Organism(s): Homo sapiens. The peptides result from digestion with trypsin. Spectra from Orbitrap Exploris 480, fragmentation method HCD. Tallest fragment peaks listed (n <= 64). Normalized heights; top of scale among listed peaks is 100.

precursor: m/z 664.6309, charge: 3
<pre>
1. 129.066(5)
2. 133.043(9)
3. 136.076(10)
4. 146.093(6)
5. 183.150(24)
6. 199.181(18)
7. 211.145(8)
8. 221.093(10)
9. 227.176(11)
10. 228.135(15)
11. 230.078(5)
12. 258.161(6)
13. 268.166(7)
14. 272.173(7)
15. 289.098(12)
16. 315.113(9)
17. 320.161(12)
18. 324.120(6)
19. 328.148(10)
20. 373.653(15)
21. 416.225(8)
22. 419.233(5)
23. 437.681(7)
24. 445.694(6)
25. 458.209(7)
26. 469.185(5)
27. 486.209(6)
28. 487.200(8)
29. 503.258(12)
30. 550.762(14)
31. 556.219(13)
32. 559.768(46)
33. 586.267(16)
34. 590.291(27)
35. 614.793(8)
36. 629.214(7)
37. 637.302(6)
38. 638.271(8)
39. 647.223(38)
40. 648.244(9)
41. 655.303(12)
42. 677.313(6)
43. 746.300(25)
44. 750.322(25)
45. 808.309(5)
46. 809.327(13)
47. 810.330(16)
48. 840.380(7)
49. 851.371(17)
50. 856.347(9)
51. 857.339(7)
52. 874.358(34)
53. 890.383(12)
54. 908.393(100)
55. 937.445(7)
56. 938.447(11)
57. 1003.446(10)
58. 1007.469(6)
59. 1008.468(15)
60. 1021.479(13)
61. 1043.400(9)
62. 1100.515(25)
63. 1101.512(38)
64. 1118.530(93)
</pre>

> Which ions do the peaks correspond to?
| m/z | ion |
|---|---|
| 272.173 | y2 +PR |
| 416.225 | y4 +GS |
| 503.258 | y5 +S |
| 590.291 | y6 +S |
| 750.322 | y7 +C[Carbamidomethyl] |
| 851.371 | y8 +T |
| 908.393 | y9 +G |
| 1021.479 | y10 +L |
| 1118.530 | y11 +P |
| 559.768 | y11++ |
| 289.098 | b2 +QC[Carbamidomethyl] |
| 487.200 | b4 +PT |
| 746.300 | b6 +C[Carbamidomethyl]V |
| 874.358 | b7 +Q |
| 890.383 | y9-H2O |
| 445.694 | y9-H2O++ |
| 1100.515 | y11-H2O |
| 1101.512 | y11-NH3 |
| 550.762 | y11-H2O++ |
| 614.793 | y12-H2O++ |
| 469.185 | b4-H2O |
| 629.214 | b5-H2O |
| 856.347 | b7-H2O |
| 183.150 | internal PL-CO |
| 211.145 | internal PL |
| 228.135 | internal VQ |
| 268.166 | internal PLG |
| 458.209 | internal PTC[Carbamidomethyl]V |
| 586.267 | internal PTC[Carbamidomethyl]VQ |
| 133.043 | imm(C(cam)) |

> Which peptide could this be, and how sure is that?
1. QC[Carbamidomethyl]PTC[Carbamidomethyl]VQPLGTC[Carbamidomethyl]SSGSPR - confident, 99%

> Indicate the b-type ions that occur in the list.
b2, b4, b6 and b7.